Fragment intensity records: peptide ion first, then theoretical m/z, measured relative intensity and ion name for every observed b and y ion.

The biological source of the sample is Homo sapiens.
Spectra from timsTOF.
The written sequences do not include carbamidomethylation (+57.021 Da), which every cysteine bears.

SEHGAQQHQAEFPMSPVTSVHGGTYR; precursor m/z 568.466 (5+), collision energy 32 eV
217.082 39 b(2)
345.670 19 y(6)^2
354.141 37 b(3)
395.204 32 y(7)^2
411.162 25 b(4)
438.720 23 y(8)^2
439.230 19 y(3)
482.199 41 b(5)
489.244 43 y(9)^2
496.251 25 y(4)
502.221 46 b(9)^2
537.739 36 b(10)^2
538.778 27 y(10)^2
553.273 32 y(5)
587.304 30 y(11)^2
602.260 100 b(11)^2
610.258 16 b(6)
630.820 38 y(12)^2
675.795 38 b(12)^2
690.332 53 y(6)
738.317 28 b(7)
789.400 19 y(7)
818.401 59 y(15)^2
875.375 12 b(8)
876.432 24 y(8)
918.441 49 y(17)^2
977.480 27 y(9)
1074.471 18 b(10)
1076.548 50 y(10)
1203.514 19 b(11)
1350.582 21 b(12)

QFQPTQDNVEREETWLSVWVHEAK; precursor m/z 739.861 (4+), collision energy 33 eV
276.134 37 b(2)
292.164 100 y(5)^2
347.193 52 y(3)
404.193 24 b(3)
434.737 67 y(7)^2
478.253 69 y(8)^2
484.251 74 y(4)
534.795 44 y(9)^2
583.320 39 y(5)
627.835 62 y(10)^2
769.399 21 y(6)
801.363 80 b(13)^2
868.468 31 y(7)
949.973 51 y(15)^2
955.500 17 y(8)
999.508 24 y(16)^2
1001.469 24 b(16)^2
1056.529 15 y(17)^2
1068.584 19 y(9)
1178.072 49 y(19)^2
1277.122 25 y(21)^2

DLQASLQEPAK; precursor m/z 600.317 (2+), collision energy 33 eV
229.118 41 b(2)
315.203 40 y(3)
357.177 50 b(3)
428.214 90 b(4)
515.246 40 b(5)
572.304 100 y(5)
685.388 43 y(6)
772.420 58 y(7)
843.457 55 y(8)
971.516 37 y(9)
1084.600 38 y(10)

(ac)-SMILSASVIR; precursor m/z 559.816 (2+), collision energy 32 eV
261.090 26 b(2)
288.203 25 y(2)
374.174 29 b(3)
387.271 17 y(3)
474.303 39 y(4)
487.258 22 b(4)
545.341 38 y(5)
574.291 15 b(5)
632.373 100 y(6)
745.457 53 y(7)
858.541 16 y(8)
989.581 16 y(9)

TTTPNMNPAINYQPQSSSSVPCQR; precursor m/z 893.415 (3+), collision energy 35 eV
515.246 15 b(5)
560.261 100 y(4)
616.788 29 y(11)^2
646.286 22 b(6)
659.329 15 y(5)
680.817 44 y(12)^2
746.361 22 y(6)
760.329 49 b(7)
819.370 29 y(14)^2
833.393 20 y(7)
911.431 16 y(16)^2
920.425 22 y(8)
928.419 24 b(9)
959.957 30 y(17)^2
1016.979 32 y(18)^2
1041.503 16 b(10)
1135.516 18 y(10)
1139.521 31 y(20)^2
1155.546 16 b(11)
1232.569 22 y(11)
1360.627 29 y(12)
1446.668 10 b(13)

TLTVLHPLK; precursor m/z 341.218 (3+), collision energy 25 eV
260.197 68 y(2)
357.250 100 y(3)
494.309 44 y(4)
607.393 56 y(5)
706.461 44 y(6)

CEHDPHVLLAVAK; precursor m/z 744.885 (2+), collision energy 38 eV
290.081 33 b(2)
317.218 22 y(3)
388.255 42 y(4)
427.139 29 b(3)
501.340 21 y(5)
542.166 100 b(4)
614.424 27 y(6)
776.278 21 b(6)
875.346 74 b(7)
947.604 68 y(9)
988.431 34 b(8)
1062.631 38 y(10)
1172.552 27 b(10)
1199.690 36 y(11)

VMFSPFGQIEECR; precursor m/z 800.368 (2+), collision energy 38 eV
231.116 15 b(2)
335.150 14 y(2)
378.185 37 b(3)
464.192 20 y(3)
465.217 56 b(4)
562.269 28 b(5)
593.235 33 y(4)
706.319 28 y(5)
709.338 6 b(6)
766.359 18 b(7)
834.377 18 y(6)
891.399 49 y(7)
894.418 6 b(8)
1007.502 7 b(9)
1038.467 9 y(8)
1135.520 100 y(9)
1136.544 6 b(10)
1222.552 19 y(10)
1265.587 3 b(11)
1369.620 5 y(11)
1425.618 3 b(12)
1500.661 4 y(12)

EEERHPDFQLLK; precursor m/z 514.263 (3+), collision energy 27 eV
260.197 30 y(2)
382.221 58 y(6)^2
430.747 100 y(7)^2
447.191 50 b(7)^2
520.725 18 b(8)^2
544.236 28 b(4)
577.327 26 y(9)^2
584.755 55 b(9)^2
641.297 46 b(10)^2
641.849 92 y(10)^2
648.408 28 y(5)
681.295 30 b(5)
697.839 39 b(11)^2
706.370 58 y(11)^2
763.435 23 y(6)
860.488 16 y(7)
893.375 19 b(7)
1281.586 32 b(10)

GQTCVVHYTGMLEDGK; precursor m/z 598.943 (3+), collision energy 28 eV
287.135 26 b(3)
319.161 17 y(3)
375.179 35 y(7)^2
448.204 25 y(4)
546.234 12 b(5)
552.251 25 b(10)^2
561.288 31 y(5)
575.763 77 y(10)^2
625.298 34 y(11)^2
645.302 18 b(6)
674.832 21 y(12)^2
692.328 9 y(6)
749.350 31 y(7)
754.847 64 y(13)^2
796.348 41 b(14)^2
805.371 100 y(14)^2
850.398 26 y(8)
869.400 41 y(15)^2
1013.461 15 y(9)
1046.472 11 b(9)
1103.494 30 b(10)
1150.520 10 y(10)
1249.588 18 y(11)

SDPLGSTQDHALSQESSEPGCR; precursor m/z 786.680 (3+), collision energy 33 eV
300.119 24 b(3)
392.171 61 y(3)
413.203 15 b(4)
470.225 28 b(5)
489.224 52 y(4)
525.219 39 y(9)^2
557.257 22 b(6)
568.735 23 y(10)^2
611.789 21 b(12)^2
618.266 21 y(5)
655.305 60 b(13)^2
705.298 26 y(6)
719.334 100 b(14)^2
783.855 49 b(15)^2
786.363 17 b(8)
786.839 15 y(14)^2
792.331 36 y(7)
827.371 32 b(16)^2
850.868 50 y(15)^2
870.887 37 b(17)^2
901.390 30 b(9)
901.392 23 y(16)^2
921.373 16 y(8)
935.409 51 b(18)^2
944.908 39 y(17)^2
973.419 33 y(18)^2
1029.961 28 y(19)^2
1049.432 28 y(9)
1078.487 34 y(20)^2
1092.461 56 b(21)^2
1136.464 16 y(10)
1222.570 23 b(12)
1249.548 21 y(11)
1320.585 20 y(12)